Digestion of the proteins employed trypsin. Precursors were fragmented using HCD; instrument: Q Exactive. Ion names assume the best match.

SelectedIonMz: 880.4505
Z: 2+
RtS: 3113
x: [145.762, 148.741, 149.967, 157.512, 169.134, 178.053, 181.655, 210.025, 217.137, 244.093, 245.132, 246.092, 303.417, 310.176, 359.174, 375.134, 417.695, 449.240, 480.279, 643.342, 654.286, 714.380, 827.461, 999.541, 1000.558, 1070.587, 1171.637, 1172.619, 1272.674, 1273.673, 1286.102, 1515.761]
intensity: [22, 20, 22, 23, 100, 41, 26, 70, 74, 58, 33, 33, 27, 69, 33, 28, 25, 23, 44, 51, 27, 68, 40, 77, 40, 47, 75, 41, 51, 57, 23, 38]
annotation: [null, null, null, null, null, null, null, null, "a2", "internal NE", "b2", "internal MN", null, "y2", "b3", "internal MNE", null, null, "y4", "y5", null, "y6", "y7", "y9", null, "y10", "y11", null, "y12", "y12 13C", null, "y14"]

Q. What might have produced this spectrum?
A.
#1 LMNETTATALAYGIYK	99%

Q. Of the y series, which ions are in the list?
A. y2, y4, y5, y6, y7, y9, y10, y11, y12 and y14.

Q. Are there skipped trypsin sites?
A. There are none.

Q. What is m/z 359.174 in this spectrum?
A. Ion b3 is the peak at m/z 359.174: the first 3 residues (LMN), charge 1+.